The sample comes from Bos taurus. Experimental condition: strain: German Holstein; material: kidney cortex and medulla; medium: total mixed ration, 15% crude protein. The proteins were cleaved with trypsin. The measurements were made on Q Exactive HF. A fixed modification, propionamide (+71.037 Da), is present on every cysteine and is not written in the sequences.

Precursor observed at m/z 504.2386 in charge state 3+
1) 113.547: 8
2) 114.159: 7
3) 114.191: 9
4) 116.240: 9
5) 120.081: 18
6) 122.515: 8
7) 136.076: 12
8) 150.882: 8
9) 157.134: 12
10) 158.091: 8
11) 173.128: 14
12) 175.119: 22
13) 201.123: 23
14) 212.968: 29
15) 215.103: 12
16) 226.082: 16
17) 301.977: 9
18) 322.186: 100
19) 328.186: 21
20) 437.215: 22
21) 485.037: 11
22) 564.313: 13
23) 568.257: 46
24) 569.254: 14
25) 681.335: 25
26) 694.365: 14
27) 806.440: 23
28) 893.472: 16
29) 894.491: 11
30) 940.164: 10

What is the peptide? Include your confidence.
VDIMENQIMDFR - near certain, 99%

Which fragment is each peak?
- y2, 322.186
- y4, 568.257
- y5, 681.335
- y1, 175.119
- y3, 437.215
- b3, 328.186
- F immonium, 120.081
- b2, 215.103
- y1-NH3, 158.091

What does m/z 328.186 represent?
The ion at m/z 328.186 is b3, corresponding to the first 3 residues (VDI), charge 1+.

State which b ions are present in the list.
b2 and b3.

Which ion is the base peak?
You are looking at y2 at m/z 322.186, which corresponds to the last 2 residues (FR), charge 1+.